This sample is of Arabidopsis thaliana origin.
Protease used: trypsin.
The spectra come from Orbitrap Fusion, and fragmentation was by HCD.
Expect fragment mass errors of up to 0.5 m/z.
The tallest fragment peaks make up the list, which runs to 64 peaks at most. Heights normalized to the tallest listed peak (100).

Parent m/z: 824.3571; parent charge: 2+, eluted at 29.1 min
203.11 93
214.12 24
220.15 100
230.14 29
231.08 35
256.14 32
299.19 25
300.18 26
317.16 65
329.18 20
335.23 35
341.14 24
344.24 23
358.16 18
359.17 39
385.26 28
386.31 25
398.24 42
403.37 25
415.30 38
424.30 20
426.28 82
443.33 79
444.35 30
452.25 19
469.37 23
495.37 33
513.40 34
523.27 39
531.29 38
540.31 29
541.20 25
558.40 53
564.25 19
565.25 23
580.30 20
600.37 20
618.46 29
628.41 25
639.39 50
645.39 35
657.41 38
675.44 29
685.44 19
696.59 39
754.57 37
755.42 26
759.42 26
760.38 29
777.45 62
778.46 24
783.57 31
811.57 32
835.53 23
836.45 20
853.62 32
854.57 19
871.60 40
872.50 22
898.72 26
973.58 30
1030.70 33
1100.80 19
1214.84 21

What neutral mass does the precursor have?
1646.700 Da; that is (m/z − 1.00728) times 2.

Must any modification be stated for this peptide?
No.

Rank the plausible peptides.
{"ATTEQSGPVGGDNVDSN": 0.99}

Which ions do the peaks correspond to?
y(2) = 220.15, y(3) = 335.23, b(4)-H2O = 385.26, b(4) = 403.37, b(5)-H2O = 513.40, b(5) = 531.29, b(6)-H2O = 600.37, b(6) = 618.46, b(7)-H2O = 657.41, b(7) = 675.44, y(8)-H2O = 759.42, y(8)-NH3 = 760.38, y(8) = 777.45, y(8) 13C = 778.46, b(9) = 871.60, b(9) 13C = 872.50, y(10) = 973.58, y(11) = 1030.70, b(12) = 1100.80, b(13) = 1214.84

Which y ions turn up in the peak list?
y2, y3, y8, y10 and y11.

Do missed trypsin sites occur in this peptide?
There are none.

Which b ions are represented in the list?
b4, b5, b6, b7, b9, b12 and b13.